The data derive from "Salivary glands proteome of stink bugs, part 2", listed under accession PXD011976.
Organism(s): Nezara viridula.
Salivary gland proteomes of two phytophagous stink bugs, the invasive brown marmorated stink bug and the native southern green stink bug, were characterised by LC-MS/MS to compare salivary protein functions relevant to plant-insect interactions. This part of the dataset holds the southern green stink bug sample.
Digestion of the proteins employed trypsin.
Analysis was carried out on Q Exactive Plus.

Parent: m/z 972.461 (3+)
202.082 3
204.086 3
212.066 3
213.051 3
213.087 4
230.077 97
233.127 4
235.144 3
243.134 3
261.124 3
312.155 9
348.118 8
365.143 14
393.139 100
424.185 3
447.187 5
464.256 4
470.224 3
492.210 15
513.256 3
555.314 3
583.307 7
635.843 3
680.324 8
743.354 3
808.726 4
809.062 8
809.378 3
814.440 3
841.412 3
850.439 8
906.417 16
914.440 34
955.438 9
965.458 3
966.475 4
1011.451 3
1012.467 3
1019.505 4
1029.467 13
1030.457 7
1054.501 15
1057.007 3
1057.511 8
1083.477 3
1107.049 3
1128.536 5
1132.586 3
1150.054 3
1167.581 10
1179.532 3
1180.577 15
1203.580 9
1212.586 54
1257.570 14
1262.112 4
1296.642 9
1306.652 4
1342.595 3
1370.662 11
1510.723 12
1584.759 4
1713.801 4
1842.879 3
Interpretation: DNYVPDVSALEQDVIEVDPESHGM[Oxidation]LK
Confidence: 0.90
PTMs: oxidation on M24 | Calculated mass: 2914.3542 Da | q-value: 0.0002 | Protein's organism: Nezara viridula | Observed mass: 2914.361 Da
Ions assigned: y4 = 464.26 | y8 = 914.44 | y9 = 1029.47 | y10 = 1128.54 | y11 = 1257.57 | y12 = 1370.66 | y14 = 1584.76 | y19 2+ = 1057.01 | y22 2+ = 1212.59 | y23 2+ = 1262.11 | b2 = 230.08 | b3 = 393.14 | b4 = 492.21 | y8-CH4SO = 850.44 | y9-H2O = 1011.45 | y22-CH4SO 2+ = 1180.58 | y22-H2O 2+ = 1203.58 | b2-H2O = 212.07 | b2-NH3 = 213.05 | a2 = 202.08 | a3 = 365.14 | int. PD = 213.09 | int. LE = 243.13 | int. VPD = 312.16 | int. PDVSA = 470.22 | int. PDVSAL = 583.31